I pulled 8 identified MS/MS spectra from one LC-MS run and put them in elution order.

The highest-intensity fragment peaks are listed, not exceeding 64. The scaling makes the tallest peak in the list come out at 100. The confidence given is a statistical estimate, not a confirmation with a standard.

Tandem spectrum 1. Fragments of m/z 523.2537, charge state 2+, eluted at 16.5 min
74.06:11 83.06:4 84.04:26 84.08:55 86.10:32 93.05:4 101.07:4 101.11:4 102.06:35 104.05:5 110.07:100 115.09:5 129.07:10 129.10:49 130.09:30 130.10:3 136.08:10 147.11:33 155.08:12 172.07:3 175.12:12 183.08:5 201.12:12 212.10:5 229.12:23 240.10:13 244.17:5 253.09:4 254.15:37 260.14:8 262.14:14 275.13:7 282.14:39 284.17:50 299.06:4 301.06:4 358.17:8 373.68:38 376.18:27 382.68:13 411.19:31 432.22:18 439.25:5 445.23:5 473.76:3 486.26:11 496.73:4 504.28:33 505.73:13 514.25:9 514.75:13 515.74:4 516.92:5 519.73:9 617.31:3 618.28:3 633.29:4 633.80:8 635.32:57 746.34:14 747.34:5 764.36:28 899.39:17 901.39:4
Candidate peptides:
- (-17.03)-QAVEMKNDK | almost certain, 99%
Matched intensity: 65%
Protein match: Heterogeneous nuclear ribonucleoproteins C1/C2 (HNRNPC, P07910)
Residues the ladder does not order: Q1-A2
Fragment matches: 84.04 is a1+, 84.08 is imm K-NH3, 101.07 is imm Q, 101.11 is imm K, 102.06 is imm E, 104.05 is imm M, 129.10 is y1-H2O+, 130.09 is y1-NH3+, 147.11 is y1+, 155.08 is a2+, 183.08 is b2+, 201.12 is int VE-CO, 229.12 is int VE, 254.15 is a3+, 260.14 is int MK, 262.14 is y2+, 282.14 is b3+, 358.17 is y3-H2O+, 373.68 is y6-H2O++, 376.18 is y3+, 382.68 is y6++, 411.19 is b4+, 432.22 is y7++, 486.26 is y4-H2O+, 504.28 is y4+, 514.25 is p-H2O++, 635.32 is y5+, 746.34 is y6-H2O+, 747.34 is y6-NH3+, 764.36 is y6+, 899.39 is b8+

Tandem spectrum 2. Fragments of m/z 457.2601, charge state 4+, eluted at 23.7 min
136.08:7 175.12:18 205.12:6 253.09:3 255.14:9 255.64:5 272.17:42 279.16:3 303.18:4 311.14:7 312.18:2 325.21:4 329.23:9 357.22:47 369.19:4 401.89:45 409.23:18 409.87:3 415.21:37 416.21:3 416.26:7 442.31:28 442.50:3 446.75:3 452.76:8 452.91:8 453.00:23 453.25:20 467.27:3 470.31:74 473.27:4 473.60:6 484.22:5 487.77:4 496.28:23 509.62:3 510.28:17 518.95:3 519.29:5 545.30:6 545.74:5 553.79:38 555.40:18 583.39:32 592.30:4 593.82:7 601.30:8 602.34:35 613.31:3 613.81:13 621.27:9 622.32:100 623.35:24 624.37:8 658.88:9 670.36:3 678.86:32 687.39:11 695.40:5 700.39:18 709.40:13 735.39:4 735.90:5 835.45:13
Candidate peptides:
- RTVIIHDRPDITHPR | almost certain, 99%
Matched intensity: 84%
Protein match: SAFB-like transcription modulator (SLTM, Q9NWH9)
Residues the ladder does not order: R1-V3, P9-D10
Fragment matches: 175.12 is y1+, 205.12 is y3++, 253.09 is int HD, 255.14 is y2-NH3+, 255.64 is y4++, 272.17 is y2+, 279.16 is b7+++, 303.18 is y5-H2O++, 312.18 is y5++, 329.23 is a3+, 357.22 is b3+, 369.19 is int DRP, 401.89 is b10+++, 409.23 is y3+, 415.21 is y10+++, 442.31 is a4+, 452.76 is p-H2O++++, 452.91 is y11+++, 453.00 is p-NH3++++, 470.31 is b4+, 473.27 is b12+++, 473.60 is b12+++ isotope, 484.22 is int DRPD, 496.28 is y8++, 510.28 is y4+, 518.95 is b13+++, 519.29 is b13+++ isotope, 553.79 is y9++, 555.40 is a5+, 583.39 is b5+, 593.82 is b10-NH3++, 602.34 is b10++, 613.31 is y10-H2O++, 613.81 is y10-NH3++, 622.32 is y10++, 658.88 is b11++, 670.36 is y11-NH3++, 678.86 is y11++, 700.39 is b12-H2O++, 709.40 is b12++, 735.39 is y12++, 835.45 is y7+

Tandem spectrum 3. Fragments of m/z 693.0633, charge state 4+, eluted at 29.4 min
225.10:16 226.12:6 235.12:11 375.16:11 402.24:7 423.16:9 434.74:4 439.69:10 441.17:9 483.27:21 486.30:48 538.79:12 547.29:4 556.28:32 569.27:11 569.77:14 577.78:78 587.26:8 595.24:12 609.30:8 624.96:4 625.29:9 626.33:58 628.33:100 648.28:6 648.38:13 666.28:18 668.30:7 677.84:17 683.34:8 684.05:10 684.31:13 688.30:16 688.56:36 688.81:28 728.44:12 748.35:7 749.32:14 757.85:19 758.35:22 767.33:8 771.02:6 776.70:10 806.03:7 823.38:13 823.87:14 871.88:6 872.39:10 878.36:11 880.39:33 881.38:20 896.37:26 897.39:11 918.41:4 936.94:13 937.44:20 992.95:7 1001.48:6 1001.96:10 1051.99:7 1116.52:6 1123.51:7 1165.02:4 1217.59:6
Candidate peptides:
- HSESPGATELNMC(+57.02)HSNC(+57.02)QNKPTLR selected as M+1 | highly likely, 90%
Matched intensity: 50%
Protein match: Mis18-binding protein 1 (MIS18BP1, Q6P0N0)
Residues the ladder does not order: H1-S2, E3-S4, P5-G6, S15-Q18, N19-K20, P21-R24
Fragment matches: 225.10 is b2+, 226.12 is int PGA, 375.16 is b8-H2O++, 423.16 is b4-H2O+, 439.69 is b9-H2O++, 441.17 is b4+, 486.30 is y4+, 587.26 is y14+++, 595.24 is b6+, 609.30 is y10++, 624.96 is y15+++, 625.29 is y15+++ isotope, 648.28 is b7-H2O+, 666.28 is b7+, 677.84 is y11++, 688.30 is p-H2O++++, 688.56 is p-NH3++++, 688.81 is p-NH3++++ isotope, 728.44 is y6+, 749.32 is b8-H2O+, 757.85 is y12++, 758.35 is y12++ isotope, 767.33 is b8+, 776.70 is y20+++, 823.38 is y13++, 871.88 is y14-NH3++, 878.36 is b9-H2O+, 880.39 is y14++, 896.37 is b9+, 936.94 is y15++, 937.44 is y15++ isotope, 992.95 is y16-NH3++, 1051.99 is y17++, 1123.51 is b11+, 1217.59 is y10+

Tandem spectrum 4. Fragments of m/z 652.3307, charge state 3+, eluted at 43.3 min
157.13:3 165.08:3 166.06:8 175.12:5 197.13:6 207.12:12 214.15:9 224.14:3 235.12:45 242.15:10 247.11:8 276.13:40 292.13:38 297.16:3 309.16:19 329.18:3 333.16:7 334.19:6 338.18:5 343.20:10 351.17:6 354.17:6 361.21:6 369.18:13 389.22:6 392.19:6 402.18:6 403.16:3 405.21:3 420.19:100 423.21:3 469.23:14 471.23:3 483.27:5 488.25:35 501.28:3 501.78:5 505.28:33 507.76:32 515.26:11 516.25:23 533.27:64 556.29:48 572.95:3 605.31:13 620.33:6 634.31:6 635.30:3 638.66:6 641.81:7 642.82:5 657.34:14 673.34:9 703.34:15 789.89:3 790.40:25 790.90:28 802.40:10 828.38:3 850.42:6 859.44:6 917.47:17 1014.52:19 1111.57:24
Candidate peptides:
- (+42.01)-VPHPHPHPPPYPHFTR | highly likely, 90%
Matched intensity: 32%
Protein match: Scaffold attachment factor B2 (SAFB2, Q14151)
Residues the ladder does not order: P4-H5, P6-H7, P10-Y11, P12-T15
Fragment matches: 175.12 is y1+, 329.18 is y5++, 469.23 is int PHPH, 507.76 is y8++, 556.29 is y9++, 572.95 is y14+++, 605.31 is y15+++, 657.34 is y5+, 673.34 is y11++, 703.34 is int PHPHPH, 790.40 is y13++, 790.90 is y13++ isotope, 802.40 is y6-H2O+, 850.42 is y14-NH3++, 917.47 is y7+, 1014.52 is y8+, 1111.57 is y9+

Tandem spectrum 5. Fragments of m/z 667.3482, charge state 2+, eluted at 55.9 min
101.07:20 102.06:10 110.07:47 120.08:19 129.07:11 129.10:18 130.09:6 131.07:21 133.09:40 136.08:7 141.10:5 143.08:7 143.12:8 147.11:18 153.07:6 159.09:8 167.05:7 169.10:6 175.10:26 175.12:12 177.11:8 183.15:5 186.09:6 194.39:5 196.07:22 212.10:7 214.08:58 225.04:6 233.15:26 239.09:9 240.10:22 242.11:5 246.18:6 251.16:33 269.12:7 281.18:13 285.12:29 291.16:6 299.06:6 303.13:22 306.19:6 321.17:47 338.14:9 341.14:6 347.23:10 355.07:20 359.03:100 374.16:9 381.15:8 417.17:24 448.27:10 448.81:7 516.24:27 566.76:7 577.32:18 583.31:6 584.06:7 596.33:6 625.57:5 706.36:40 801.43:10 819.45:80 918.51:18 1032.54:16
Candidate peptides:
- (+42.01)-STANVLEETTVK | almost certain, 99%
Matched intensity: 24%
Protein match: Remodeling and spacing factor 1 (RSF1, Q96T23)
Residues the ladder does not order: S1-A3
Fragment matches: 102.06 is a1+, 129.10 is y1-H2O+, 130.09 is y1-NH3+, 147.11 is y1+, 246.18 is y2+, 347.23 is y3+, 448.27 is y4+, 577.32 is y5+, 706.36 is y6+, 801.43 is y7-H2O+, 819.45 is y7+, 918.51 is y8+, 1032.54 is y9+

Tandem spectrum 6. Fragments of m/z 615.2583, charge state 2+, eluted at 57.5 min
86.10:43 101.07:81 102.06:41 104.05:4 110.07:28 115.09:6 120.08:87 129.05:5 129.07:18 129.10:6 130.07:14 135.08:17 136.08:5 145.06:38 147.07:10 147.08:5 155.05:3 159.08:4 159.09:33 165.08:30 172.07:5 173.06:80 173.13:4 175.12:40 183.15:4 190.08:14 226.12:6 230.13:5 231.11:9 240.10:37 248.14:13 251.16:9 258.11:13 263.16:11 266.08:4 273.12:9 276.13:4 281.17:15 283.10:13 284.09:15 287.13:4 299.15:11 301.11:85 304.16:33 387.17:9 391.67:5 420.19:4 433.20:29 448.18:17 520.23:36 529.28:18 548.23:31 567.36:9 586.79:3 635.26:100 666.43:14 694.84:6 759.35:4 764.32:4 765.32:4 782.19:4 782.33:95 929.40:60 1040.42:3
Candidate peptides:
- (+43.01)-EQFFSDEER | almost certain, 99%
Matched intensity: 67%
Protein match: Mis18-binding protein 1 (MIS18BP1, Q6P0N0)
Residues the ladder does not order: none
Fragment matches: 101.07 is imm Q, 102.06 is imm E, 120.08 is imm F, 145.06 is a1+, 173.06 is b1+, 175.12 is y1+, 248.14 is int QF-CO, 273.12 is a2+, 276.13 is int QF, 283.10 is b2-H2O+, 284.09 is b2-NH3+, 287.13 is y2-NH3+, 301.11 is b2+, 304.16 is y2+, 391.67 is y6++, 420.19 is a3+, 433.20 is y3+, 448.18 is b3+, 520.23 is y8-H2O++, 548.23 is y4+, 635.26 is y5+, 764.32 is y6-H2O+, 782.33 is y6+, 929.40 is y7+

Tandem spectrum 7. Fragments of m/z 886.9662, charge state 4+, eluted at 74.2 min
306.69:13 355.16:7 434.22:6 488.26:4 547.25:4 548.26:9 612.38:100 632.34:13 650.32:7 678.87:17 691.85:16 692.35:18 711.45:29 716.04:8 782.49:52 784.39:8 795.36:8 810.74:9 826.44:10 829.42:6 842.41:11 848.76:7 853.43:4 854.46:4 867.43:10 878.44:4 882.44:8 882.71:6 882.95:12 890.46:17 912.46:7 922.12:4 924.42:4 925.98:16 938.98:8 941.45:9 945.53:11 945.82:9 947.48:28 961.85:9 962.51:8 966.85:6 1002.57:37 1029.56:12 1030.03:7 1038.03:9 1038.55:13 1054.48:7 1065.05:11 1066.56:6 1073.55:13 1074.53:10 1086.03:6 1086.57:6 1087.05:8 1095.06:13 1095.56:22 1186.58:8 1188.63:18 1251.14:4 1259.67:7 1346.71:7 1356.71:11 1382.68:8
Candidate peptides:
- (+43.01)-APHAQPATVEHEVVRDLPPTPAGEGYAVPVIQR | highly likely, 90%
Matched intensity: 55%
Protein match: Protein naked cuticle homolog 2 (NKD2, Q969F2)
Residues the ladder does not order: A1-Q5, P6-L17, P18-T20, G23-E24, P29-R33
Fragment matches: 306.69 is y5++, 355.16 is int PAGE, 434.22 is int PHAQ, 548.26 is b5+, 612.38 is y5+, 678.87 is y13++, 711.45 is y6+, 782.49 is y7+, 826.44 is y16++, 867.43 is b25+++, 882.44 is b16-NH3++, 882.71 is p-NH3++++, 882.95 is p-NH3++++ isotope, 938.98 is b17-NH3++, 945.53 is y8+, 947.48 is b17++, 1002.57 is y9+, 1095.06 is b20++, 1095.56 is b20++ isotope, 1188.63 is y11+, 1259.67 is y12+, 1356.71 is y13+

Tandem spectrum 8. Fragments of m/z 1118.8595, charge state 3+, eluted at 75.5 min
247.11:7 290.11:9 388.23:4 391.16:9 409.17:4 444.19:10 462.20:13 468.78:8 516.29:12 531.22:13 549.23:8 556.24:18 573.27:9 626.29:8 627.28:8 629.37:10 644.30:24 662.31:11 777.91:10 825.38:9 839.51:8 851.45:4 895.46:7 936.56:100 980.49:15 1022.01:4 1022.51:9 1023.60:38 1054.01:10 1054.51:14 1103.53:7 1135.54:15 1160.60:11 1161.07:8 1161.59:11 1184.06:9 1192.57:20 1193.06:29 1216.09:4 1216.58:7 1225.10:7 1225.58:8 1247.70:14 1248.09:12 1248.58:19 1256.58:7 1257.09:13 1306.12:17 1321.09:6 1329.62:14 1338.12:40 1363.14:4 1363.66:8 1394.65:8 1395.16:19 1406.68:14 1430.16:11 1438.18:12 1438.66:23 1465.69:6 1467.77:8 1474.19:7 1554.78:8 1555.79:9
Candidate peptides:
- GSYTASIYQNYM(+15.99)GNSFSGYSHSPPLLQVNR | almost certain, 99%
Matched intensity: 64%
Protein match: Nuclear factor interleukin-3-regulated protein (NFIL3, Q16649)
Residues the ladder does not order: G1-T4, G13-S15, G18-Y19, S20-H21, P24-L25, V28-R30
Fragment matches: 290.11 is b3-H2O+, 388.23 is y3+, 391.16 is b4-H2O+, 409.17 is b4+, 462.20 is b5-H2O+, 468.78 is y8++, 516.29 is y4+, 549.23 is b6-H2O+, 629.37 is y5+, 662.31 is b7-H2O+, 777.91 is y14++, 825.38 is b8-H2O+, 839.51 is y7+, 851.45 is y15++, 936.56 is y8+, 980.49 is y18++, 1022.01 is y19-CH4SO++, 1022.51 is y19-CH4SO++ isotope, 1023.60 is y9+, 1054.01 is y19++, 1054.51 is y19++ isotope, 1135.54 is y20++, 1184.06 is y21-NH3++, 1192.57 is y21++, 1247.70 is y11+, 1248.09 is y22-NH3++, 1256.58 is y22++, 1257.09 is y22++ isotope, 1306.12 is y23-CH4SO++, 1329.62 is y23-NH3++, 1338.12 is y23++, 1394.65 is y24++, 1395.16 is y24++ isotope, 1438.18 is y25++, 1467.77 is y13+, 1554.78 is y14+, 1555.79 is y14+ isotope

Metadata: Source organism: Homo sapiens. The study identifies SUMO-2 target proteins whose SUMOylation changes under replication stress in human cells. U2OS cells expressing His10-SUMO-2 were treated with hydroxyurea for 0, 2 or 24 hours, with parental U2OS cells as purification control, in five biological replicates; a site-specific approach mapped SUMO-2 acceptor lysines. Enzyme: trypsin. MS2 fragmentation method: HCD.